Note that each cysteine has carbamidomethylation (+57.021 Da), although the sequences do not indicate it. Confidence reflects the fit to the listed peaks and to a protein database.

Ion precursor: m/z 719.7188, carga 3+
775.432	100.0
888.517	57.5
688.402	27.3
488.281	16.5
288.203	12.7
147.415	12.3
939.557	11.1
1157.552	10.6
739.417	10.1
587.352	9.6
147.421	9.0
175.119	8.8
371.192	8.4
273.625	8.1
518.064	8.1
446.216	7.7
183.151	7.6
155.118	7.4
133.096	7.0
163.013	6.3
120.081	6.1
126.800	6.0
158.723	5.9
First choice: IEQLNVENDTLLSTVAELR [90%]
PTMs: none | Calculated mass: 2156.1325 Da | Precursor mass error: +1.0 ppm | Share of listed intensity explained: 66% | Bonds covered: 8 of 18 | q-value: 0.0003 | Source protein: Protein lava lamp-like (LOC113508037, A0A7E5X0V2) | Stretches of unproven order: I1-Q3, L4-L11, A16-E17
Annotation:
775.432,y7
888.517,y8
688.402,y6
488.281,y4
288.203,y2
587.352,y5
175.119,y1
371.192,b3

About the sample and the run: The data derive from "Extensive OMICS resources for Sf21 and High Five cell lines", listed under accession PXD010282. Species listed for the study: Spodoptera frugiperda and Trichoplusia ni. Sample conditions: strain: High Five; material: cells; extract: tryptic peptides, high pH reversed-phase prefractionated; method: MaxQuant Andromeda peak list, HCD FTMS. Protease for the digest: trypsin. Charge deconvolution was applied to those fragments whose charge was readable.